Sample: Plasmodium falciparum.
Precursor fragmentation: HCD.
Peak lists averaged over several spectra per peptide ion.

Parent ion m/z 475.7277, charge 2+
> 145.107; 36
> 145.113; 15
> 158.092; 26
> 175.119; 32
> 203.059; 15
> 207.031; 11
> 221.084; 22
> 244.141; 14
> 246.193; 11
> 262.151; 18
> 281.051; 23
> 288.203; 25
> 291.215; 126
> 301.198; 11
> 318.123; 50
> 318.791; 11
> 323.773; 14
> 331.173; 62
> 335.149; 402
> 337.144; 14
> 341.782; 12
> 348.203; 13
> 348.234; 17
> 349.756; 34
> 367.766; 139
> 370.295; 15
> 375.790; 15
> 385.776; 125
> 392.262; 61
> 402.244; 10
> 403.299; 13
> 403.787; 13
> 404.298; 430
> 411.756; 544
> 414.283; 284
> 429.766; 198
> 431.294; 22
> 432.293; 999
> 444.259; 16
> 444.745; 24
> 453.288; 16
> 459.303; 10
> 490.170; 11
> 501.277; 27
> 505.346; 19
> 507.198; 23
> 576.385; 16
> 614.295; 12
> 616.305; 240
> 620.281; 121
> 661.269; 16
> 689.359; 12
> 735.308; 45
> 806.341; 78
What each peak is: {"175.119": "y(1) +R", "335.149": "y(2) +C[Carbamidomethyl]", "507.198": "y(4) +GD", "620.281": "y(5) +L", "735.308": "y(6) +D", "331.173": "b(2) +[iTRAQ4plex]-AD", "444.259": "b(3) +L", "501.277": "b(4) +G", "616.305": "b(5) +D", "158.092": "y(1)-NH3", "318.123": "y(2)-NH3", "490.170": "y(4)-NH3", "145.107": "whole tag"}
Ranked matches:
  [iTRAQ4plex]-ADLGDC[Carbamidomethyl]R	almost certain
Elemental formula: C34[13C]3H63N12[15N]O14S | Cleavages seen: 6 of 6 | Protein match: Eukaryotic translation initiation factor 2 subunit 1 (eIF2alpha, Q8IBH7) | Position in protein: 8-14 | Order not fixed by the main ion series: none